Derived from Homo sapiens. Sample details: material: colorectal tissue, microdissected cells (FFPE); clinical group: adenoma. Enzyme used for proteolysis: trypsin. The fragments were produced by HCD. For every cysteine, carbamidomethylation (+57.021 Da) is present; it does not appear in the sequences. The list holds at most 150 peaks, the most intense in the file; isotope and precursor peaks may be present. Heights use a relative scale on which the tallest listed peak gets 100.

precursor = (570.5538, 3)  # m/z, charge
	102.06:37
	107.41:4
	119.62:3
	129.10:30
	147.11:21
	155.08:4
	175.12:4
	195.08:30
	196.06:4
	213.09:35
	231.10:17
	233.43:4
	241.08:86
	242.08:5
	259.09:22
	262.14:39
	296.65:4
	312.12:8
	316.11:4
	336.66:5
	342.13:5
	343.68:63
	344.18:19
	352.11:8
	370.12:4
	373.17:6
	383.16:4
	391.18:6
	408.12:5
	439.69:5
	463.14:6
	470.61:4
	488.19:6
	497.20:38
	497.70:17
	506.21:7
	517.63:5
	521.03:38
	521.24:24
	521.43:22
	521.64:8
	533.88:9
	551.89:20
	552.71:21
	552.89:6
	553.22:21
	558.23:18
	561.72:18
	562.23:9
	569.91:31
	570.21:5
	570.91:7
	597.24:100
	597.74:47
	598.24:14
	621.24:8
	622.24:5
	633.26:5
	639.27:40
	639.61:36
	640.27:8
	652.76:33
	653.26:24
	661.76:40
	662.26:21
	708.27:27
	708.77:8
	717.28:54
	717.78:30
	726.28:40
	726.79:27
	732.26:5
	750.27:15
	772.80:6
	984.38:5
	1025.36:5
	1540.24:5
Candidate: EEEEAEDKEDDEDK
P(correct): 0.99
PTMs: none; Chemical formula: C66H100N16O37; Precursor mass error: -2.3 ppm; Intensity explained: 60%; Bond coverage: 12 of 13; From protein: Calreticulin (CALR, P27797); Location: 378-391; Neutral mass: 1708.640 Da; Order not shown by the fragments: none
Identified fragments: 597.24 (y10++), 241.08 (b2-H2O), 717.28 (y12-H2O++), 597.74 (y10++ isotope), 661.76 (y11++), 726.28 (y12++), 262.14 (y2), 497.20 (y8++), 102.06 (a1), 652.76 (y11-H2O++), 717.78 (y12-H2O++ isotope), 129.10 (y1-H2O), 726.79 (y12++ isotope), 259.09 (b2), 662.26 (y11++ isotope), 147.11 (y1), 553.22 (y9-NH3++), 552.71 (y9-H2O++), 561.72 (y9++), 497.70 (y8++ isotope), 231.10 (a2), 750.27 (y6), 598.24 (y10++ 2nd isotope), 562.23 (y9++ isotope), 621.24 (y5), 506.21 (y4), 488.19 (y4-H2O), 391.18 (y3), 373.17 (y3-H2O), 439.69 (y7++), 732.26 (y6-H2O), 622.24 (y5 isotope), 242.08 (b2-H2O isotope), 370.12 (b3-H2O), 316.11 (internal-AED)